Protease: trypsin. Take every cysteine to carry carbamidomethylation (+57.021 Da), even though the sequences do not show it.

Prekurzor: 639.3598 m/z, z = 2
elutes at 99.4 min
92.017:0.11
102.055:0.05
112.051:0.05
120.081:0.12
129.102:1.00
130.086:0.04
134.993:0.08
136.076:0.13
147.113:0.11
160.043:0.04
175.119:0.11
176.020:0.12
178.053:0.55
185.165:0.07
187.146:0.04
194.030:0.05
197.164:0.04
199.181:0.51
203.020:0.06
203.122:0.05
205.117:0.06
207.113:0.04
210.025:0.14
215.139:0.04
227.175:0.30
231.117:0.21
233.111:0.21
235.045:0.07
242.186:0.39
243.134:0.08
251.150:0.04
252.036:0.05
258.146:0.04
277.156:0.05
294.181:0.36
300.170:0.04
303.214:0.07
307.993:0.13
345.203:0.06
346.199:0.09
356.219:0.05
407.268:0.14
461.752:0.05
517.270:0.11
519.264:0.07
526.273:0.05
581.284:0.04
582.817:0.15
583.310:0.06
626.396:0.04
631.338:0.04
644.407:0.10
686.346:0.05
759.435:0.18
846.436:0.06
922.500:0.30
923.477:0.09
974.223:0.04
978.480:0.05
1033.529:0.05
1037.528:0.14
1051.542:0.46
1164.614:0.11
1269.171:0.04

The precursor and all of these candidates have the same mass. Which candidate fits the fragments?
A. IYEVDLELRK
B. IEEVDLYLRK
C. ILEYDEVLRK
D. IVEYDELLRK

The peptide is ILEYDEVLRK (C). b and y ions matched in the spectrum: 5 for A, 5 for B, 12 for C and 4 for D.

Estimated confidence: 0.99
Assigned peaks: 102.055: imm. E, 129.102: y1-18, 130.086: y1-17, 136.076: imm. Y, 147.113: y1, 199.181: a2, 227.175: b2, 303.214: y2, 356.219: b3, 461.752: y7^2+, 517.270: y8-18^2+, 526.273: y8^2+, 582.817: y9^2+, 626.396: y5-18, 644.407: y5, 759.435: y6, 922.500: y7, 1033.529: y8-18, 1051.542: y8, 1164.614: y9